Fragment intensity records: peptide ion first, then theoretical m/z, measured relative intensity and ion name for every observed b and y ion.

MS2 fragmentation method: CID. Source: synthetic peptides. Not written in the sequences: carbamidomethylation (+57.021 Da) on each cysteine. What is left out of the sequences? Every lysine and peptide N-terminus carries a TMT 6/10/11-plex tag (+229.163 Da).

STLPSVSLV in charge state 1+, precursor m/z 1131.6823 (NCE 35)
	317.202;2 b1
	417.271;1 y4
	418.250;24 b2
	531.334;100 b3
	601.356;18 y6
	628.387;5 b4
	714.440;6 y7
	715.419;39 b5
	814.487;86 b6
	815.487;4 y8
	901.519;77 b7
	1014.603;80 b8

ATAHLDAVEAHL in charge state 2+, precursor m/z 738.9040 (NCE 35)
	269.161;9 y2
	301.207;2 b1
	340.198;5 y3
	402.255;2 b2
	419.735;8 b6^2
	434.232;1 y8^2
	455.253;12 b7^2
	469.241;4 y4
	473.292;4 b3
	502.762;2 y9^2
	504.787;12 b8^2
	568.309;4 y5
	569.309;25 b9^2
	588.804;2 y11^2
	604.827;39 b10^2
	610.351;6 b4
	639.346;16 y6
	673.357;100 b11^2
	723.435;6 b5
	754.373;2 y7
	838.462;18 b6
	867.457;3 y8
	909.499;7 b7
	1004.516;4 y9
	1008.568;14 b8
	1137.610;19 b9
	1176.601;1 y11
	1208.647;33 b10

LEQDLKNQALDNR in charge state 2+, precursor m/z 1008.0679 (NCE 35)
	289.162;18 y2
	343.254;6 b1
	404.189;4 y3
	472.297;12 b2
	517.273;3 y4
	588.310;6 y5
	594.338;1 y8^2
	600.355;8 b3
	650.387;2 b7^2
	650.880;30 y9^2
	708.394;3 y10^2
	714.417;11 b8^2
	715.382;100 b4
	716.369;26 y6
	749.935;12 b9^2
	772.423;14 y11^2
	806.477;9 b10^2
	828.466;45 b5
	830.411;16 y7
	836.944;9 y12^2
	863.991;28 b11^2
	921.012;21 b12^2
	1185.724;14 b6
	1187.669;8 y8
	1299.767;14 b7
	1300.753;76 y9
	1415.780;7 y10
	1427.826;10 b8
	1498.863;7 b9
	1543.839;7 y11
	1611.947;7 b10
	1672.882;5 y12
	1726.974;91 b11
	1841.017;8 b12

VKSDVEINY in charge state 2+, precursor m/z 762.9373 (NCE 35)
	296.124;1 y2
	329.239;1 b1
	409.208;1 y3
	444.781;36 b4^2
	494.316;7 b5^2
	558.837;62 b6^2
	615.379;46 b7^2
	672.400;100 b8^2
	686.497;1 b2
	888.555;6 b4
	987.624;3 b5
	1116.667;8 b6
	1196.636;2 y8
	1229.751;7 b7

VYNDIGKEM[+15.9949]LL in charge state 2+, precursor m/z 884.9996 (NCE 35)
	329.239;11 b1
	624.871;11 b7^2
	689.393;56 b8^2
	721.372;100 b4
	762.910;33 b9^2
	819.452;22 b10^2
	834.456;11 b5
	935.543;11 y6
	1048.627;44 y7

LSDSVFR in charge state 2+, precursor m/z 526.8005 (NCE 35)
	175.119;9 y1
	322.187;3 y2
	343.254;7 b1
	421.256;1 y3
	430.286;4 b2
	508.288;100 y4
	545.313;97 b3
	623.315;4 y5
	632.345;9 b4
	710.347;13 y6
	731.414;34 b5
	878.482;24 b6

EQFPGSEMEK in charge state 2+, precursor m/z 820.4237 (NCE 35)
	359.213;18 b1
	376.276;22 y1
	487.271;39 b2
	503.757;2 y7^2
	505.318;6 y2
	634.340;44 b3
	636.359;22 y3
	731.393;3 b4
	765.401;6 y4
	788.414;14 b5
	852.433;6 y5
	875.446;5 b6
	909.455;9 y6
	1004.489;13 b7
	1006.508;100 y7
	1135.529;8 b8
	1153.576;20 y8
	1264.572;23 b9
	1281.635;7 y9

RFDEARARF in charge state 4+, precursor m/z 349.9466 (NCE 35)
	166.086;2 y1
	193.639;4 b1^2
	275.166;3 y4^2
	288.816;3 y7^3
	310.685;100 y5^2
	322.187;2 y2
	324.687;58 b3^2
	335.521;34 b6^3
	359.200;2 b7^3
	375.206;36 y6^2
	389.208;91 b4^2
	393.224;4 y3
	411.233;12 b8^3
	424.727;3 b5^2
	432.720;7 y7^2
	506.254;3 y8^2

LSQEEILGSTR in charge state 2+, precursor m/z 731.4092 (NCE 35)
	276.167;2 y2
	343.254;33 b1
	363.199;3 y3
	420.220;17 y4
	430.286;19 b2
	516.770;9 y9^2
	533.304;23 y5
	558.345;11 b3
	646.388;53 y6
	687.387;44 b4
	775.431;39 y7
	816.430;79 b5
	904.473;18 y8
	929.514;55 b6
	1032.532;18 y9
	1042.598;52 b7
	1099.620;18 b8
	1119.564;100 y10
	1186.652;12 b9
	1287.699;15 b10